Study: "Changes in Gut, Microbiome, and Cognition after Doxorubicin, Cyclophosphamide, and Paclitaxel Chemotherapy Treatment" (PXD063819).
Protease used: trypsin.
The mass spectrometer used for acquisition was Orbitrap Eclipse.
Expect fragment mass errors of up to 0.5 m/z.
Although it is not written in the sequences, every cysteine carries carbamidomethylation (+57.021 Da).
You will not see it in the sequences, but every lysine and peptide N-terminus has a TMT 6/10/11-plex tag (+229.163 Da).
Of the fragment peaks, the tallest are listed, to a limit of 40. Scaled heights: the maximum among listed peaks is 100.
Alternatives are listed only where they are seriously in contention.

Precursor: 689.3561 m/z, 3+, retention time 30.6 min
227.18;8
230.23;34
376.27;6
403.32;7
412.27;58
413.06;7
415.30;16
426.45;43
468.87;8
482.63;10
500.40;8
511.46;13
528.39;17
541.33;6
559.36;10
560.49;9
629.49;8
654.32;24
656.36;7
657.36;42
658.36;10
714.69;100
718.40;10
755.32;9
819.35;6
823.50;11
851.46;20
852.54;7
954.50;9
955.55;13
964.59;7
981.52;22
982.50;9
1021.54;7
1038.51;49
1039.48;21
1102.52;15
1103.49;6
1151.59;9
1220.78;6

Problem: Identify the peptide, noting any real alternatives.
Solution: GQLEGHLGPETPLAM[+15.9949]DR (confidence 99%)

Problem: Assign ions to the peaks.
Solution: b(12)-H2O++ (714.69), b(6)++ (426.45), b(4)+ (657.36), b(6)+ (851.46), b(3)+ (528.39), b(2)+ (415.30), y(10)+ (1102.52), b(8)++ (511.46), a(6)+ (823.50), b(4)+ 13C (658.36), y(6)+ (718.40), a(3)+ (500.40), a(4)+ (629.49), b(8)+ (1021.54), b(7)+ (964.59), b(6)+ 13C (852.54), y(10)+ 13C (1103.49), y(7)+ (819.35)

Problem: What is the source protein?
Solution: Intestinal-type alkaline phosphatase (Iap, P24822), residues 76 to 92; it is shared, with other genes numbering 1.